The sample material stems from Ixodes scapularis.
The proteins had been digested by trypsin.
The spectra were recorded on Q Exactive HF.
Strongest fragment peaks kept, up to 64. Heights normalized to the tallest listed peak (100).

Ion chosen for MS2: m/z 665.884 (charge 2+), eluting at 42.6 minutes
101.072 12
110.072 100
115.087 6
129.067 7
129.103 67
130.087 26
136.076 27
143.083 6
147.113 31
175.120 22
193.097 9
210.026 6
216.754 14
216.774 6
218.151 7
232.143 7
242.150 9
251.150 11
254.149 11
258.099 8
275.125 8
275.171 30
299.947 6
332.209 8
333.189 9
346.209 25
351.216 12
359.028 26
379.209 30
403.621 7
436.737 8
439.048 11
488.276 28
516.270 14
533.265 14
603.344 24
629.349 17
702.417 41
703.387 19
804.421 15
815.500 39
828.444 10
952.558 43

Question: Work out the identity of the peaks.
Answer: y1 (147.113); y2 (218.151); y3 (275.171); y4 (346.209); y7 (603.344); y8 (702.417); y9 (815.500); y10 (952.558); b2 (143.083); b3 (242.150); b4 (379.209); b5 (516.270); b6 (629.349); b9(2+) (436.737); y1-H2O (129.103); y1-NH3 (130.087); a2 (115.087); a4 (351.216); a5 (488.276); AG-CO internal (101.072); AG internal (129.067); HL internal (251.150); HH internal (275.125); imm(H) (110.072)

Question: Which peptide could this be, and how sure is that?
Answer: AAVHHLVGSLAGAK (confidence 99%)

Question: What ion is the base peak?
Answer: Identity of m/z 110.072: imm(H) - the immonium ion of histidine.

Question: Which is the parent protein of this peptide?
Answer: Dihydropteridine reductase (A0A4D5S0L5), residues 150 to 163.

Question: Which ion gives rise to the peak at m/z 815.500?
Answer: m/z: 815.500 | Ion: y9 | Description: the last 9 residues (LVGSLAGAK), charge 1+

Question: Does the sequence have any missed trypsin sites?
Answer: No missed sites.